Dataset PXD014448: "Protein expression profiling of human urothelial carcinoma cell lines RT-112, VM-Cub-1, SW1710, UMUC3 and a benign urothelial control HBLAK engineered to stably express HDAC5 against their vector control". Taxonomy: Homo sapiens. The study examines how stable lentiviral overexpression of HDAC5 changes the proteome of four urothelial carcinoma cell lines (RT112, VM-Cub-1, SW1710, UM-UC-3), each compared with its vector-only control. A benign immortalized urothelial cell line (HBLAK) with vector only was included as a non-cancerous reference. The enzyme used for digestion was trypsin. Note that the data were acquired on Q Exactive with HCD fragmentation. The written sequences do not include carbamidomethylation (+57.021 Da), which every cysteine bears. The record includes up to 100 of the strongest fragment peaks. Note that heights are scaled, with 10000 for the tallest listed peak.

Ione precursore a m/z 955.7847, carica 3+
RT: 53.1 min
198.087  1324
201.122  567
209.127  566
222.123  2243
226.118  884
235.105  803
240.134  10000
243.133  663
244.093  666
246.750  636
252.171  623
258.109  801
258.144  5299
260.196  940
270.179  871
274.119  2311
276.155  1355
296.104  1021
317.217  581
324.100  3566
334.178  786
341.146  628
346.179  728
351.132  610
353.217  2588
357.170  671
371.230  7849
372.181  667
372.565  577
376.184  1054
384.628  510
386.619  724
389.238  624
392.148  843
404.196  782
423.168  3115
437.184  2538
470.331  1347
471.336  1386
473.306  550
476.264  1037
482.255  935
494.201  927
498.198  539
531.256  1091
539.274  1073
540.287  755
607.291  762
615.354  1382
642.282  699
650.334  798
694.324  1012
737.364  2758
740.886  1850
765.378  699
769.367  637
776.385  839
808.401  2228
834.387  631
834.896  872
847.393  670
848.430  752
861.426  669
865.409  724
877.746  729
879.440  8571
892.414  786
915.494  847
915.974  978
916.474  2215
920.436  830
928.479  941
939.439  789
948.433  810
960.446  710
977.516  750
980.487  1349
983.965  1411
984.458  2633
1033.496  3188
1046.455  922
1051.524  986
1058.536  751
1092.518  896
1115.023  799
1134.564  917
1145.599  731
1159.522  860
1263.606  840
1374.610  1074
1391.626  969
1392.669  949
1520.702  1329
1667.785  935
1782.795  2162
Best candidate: EKLCYVALDFEQEMAMVASSSSLEK, 0.98
Modified residues: only the fixed ones; Precursor error: +1.4 ppm; Intensity explained: 35%; Bonds covered: 12 of 24; From protein: POTE ankyrin domain family member J (POTEJ, P0CG39); Residues whose order the peaks leave open: E1-K2, V6-L8, F10-V17, E24-K25
Identified fragments: 240.134 -> b2-H2O, 258.144 -> b2, 276.155 -> y2, 353.217 -> b3-H2O, 371.230 -> b3, 376.184 -> int LDF, 389.238 -> y3, 423.168 -> int CYV, 437.184 -> int LCY, 476.264 -> y4, 531.256 -> b4, 650.334 -> y6, 694.324 -> b5, 737.364 -> y7, 808.401 -> y8, 847.393 -> b7-NH3, 977.516 -> b8, 1092.518 -> b9, 1159.522 -> y21-NH3^2